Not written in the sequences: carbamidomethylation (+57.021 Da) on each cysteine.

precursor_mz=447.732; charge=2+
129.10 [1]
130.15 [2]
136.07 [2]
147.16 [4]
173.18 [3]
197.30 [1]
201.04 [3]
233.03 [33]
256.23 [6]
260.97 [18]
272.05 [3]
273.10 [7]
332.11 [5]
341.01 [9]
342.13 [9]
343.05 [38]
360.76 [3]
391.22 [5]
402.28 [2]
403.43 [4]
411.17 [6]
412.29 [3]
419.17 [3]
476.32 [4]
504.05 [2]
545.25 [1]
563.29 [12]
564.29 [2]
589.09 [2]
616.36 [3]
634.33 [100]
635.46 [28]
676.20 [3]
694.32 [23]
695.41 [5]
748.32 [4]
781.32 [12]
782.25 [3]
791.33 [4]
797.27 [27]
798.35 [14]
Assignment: PYASSLEK, probability 0.99
Mods: none
Formula: C40H63N9O14
Calculated mass: 893.4494 Da
Explained intensity: 63%
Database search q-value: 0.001
Protein: E3 ubiquitin-protein ligase RNF31 (RNF31, Q96EP0)
Species: Homo sapiens
Fragment annotation: {"147.16": "y1", "476.32": "y4", "563.29": "y5", "634.33": "y6", "797.27": "y7", "260.97": "b2", "332.11": "b3", "419.17": "b4", "748.32": "b7", "129.10": "y1-H2O", "545.25": "y5-H2O", "616.36": "y6-H2O", "233.03": "a2", "391.22": "a4", "136.07": "imm. Y", "564.29": "y5 13C", "635.46": "y6 13C", "798.35": "y7 13C"}

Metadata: The sample was taken from Homo sapiens. Conditions of this sample: material: gel band from GST pull-down; extract: in-gel tryptic digest of silver-stained SDS-PAGE band. Peptides were generated by digestion with trypsin. The measurements used LTQ FT Ultra as the mass spectrometer and CID for fragmentation. Fragment m/z values are accurate only to about 0.5.